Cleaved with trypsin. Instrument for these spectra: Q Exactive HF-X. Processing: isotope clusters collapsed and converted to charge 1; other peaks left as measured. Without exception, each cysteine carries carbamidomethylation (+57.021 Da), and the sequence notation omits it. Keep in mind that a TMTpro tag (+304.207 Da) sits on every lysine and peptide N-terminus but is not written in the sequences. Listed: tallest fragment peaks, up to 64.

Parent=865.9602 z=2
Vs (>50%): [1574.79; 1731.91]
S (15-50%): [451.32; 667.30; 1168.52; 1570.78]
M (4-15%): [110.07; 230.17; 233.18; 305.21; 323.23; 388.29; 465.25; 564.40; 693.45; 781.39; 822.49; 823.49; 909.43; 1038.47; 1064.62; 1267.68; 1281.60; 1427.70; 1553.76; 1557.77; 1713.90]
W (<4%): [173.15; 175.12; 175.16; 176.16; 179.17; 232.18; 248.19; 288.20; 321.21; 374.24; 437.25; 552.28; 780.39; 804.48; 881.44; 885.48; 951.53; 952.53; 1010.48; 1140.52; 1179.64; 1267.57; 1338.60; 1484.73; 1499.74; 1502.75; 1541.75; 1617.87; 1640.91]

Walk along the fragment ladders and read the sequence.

The uncharged mass of the precursor at m/z 865.9602 (2+) is 1729.906 Da.

The y-ion series, read from the C-terminus, with a start of 19.018 (water plus a proton):
y1 451.32: +432.30 = K(+304.21)
y2 564.40: +113.08 = L/I
y3 693.45: +129.05 = E
y4 822.49: +129.04 = E
y5 951.53: +129.04 = E
y6 1064.62: +113.09 = L/I
y7 1179.64: +115.02 = D
From the end of the y ladder to the whole peptide (MH+): 551.27 = tentatively C(+57.02) + S, after taking off the terminal +304.21, order unknown

Stepping through the b ions from the N-terminus, beginning from a proton (1.007):
b1 465.25: +464.24 = C(+57.02) with the terminal +304.21
b2 552.28: +87.03 = S
b3 667.30: +115.02 = D
b4 780.39: +113.09 = L/I
b5 909.43: +129.04 = E
b6 1038.47: +129.04 = E
End of the b ladder to MH+ - H2O: 674.43 = an unread stretch

CSDLEEELK is the matched peptide, and its calculated mass is 1729.905 Da. The masses do not tell L from I, so that choice is not read from the ladders.

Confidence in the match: very strong, 99%
Assignments: 451.32 y1 | 667.30 b3 | 909.43 b5 | 305.21 whole tag | 1038.47 b6 | 564.40 y2 | 1064.62 y6 | 465.25 b1 | 693.45 y3 | 822.49 y4 | 780.39 b4 | 552.28 b2 | 1179.64 y7 | 951.53 y5 | 437.25 a1 | 804.48 y4-H2O | 1010.48 a6 | 881.44 a5